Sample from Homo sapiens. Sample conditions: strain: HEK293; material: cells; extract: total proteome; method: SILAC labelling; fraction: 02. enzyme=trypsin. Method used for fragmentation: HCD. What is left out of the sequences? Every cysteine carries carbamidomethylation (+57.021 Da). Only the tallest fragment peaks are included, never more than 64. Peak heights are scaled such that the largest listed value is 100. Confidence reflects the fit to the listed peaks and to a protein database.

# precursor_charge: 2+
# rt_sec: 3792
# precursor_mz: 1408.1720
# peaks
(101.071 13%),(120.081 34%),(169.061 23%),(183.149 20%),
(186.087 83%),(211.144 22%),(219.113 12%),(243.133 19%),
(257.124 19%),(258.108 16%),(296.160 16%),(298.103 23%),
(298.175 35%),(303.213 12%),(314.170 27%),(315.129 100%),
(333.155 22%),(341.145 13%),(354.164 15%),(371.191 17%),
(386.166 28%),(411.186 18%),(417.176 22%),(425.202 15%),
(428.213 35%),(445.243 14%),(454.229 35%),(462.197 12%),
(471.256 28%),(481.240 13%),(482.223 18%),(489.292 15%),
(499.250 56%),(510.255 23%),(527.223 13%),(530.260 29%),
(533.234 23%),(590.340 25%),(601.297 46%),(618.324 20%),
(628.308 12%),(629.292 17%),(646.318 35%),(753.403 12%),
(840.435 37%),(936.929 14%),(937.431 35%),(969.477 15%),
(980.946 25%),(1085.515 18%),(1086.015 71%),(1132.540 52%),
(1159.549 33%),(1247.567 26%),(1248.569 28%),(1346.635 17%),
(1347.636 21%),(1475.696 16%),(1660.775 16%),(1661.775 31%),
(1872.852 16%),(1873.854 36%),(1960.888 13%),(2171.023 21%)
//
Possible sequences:
#1 GQELAFPLSPDWQVDYESYTWRK (99%)
Modified residues: none; Theoretical neutral mass: 2814.3289 Da; Bond coverage: 16 of 22; Protein: Elongation factor 1-gamma (EEF1G, P26641); Position in protein: 379-401; Species: Homo sapiens
Fragment annotation: y2 (303.21); y3 (489.29); y4 (590.34); y5 (753.40); y6 (840.44); y7 (969.48); y8 (1132.54); y9 (1247.57); y10 (1346.64); y12 (1660.78); y14 (1872.85); y14++ (936.93); y17++ (1085.52); b2 (186.09); b3 (315.13); b4 (428.21); b5 (499.25); b6 (646.32); b2-NH3 (169.06); b3-NH3 (298.10); b4-NH3 (411.19); b5-H2O (481.24); b5-NH3 (482.22); b6-H2O (628.31); b6-NH3 (629.29); a5 (471.26); a6 (618.32); internal PL-CO (183.15); internal PL (211.14); internal AF (219.11); internal EL (243.13); internal QE (258.11); internal ELA-H2O (296.16); internal PLS (298.18); internal ELA (314.17); internal QEL (371.19); internal FPLS (445.24); internal PLSPD (510.26); internal PDWQ (527.22); Q immonium (101.07); F immonium (120.08); y9 iso1 (1248.57); y10 iso1 (1347.64); y12 iso1 (1661.78)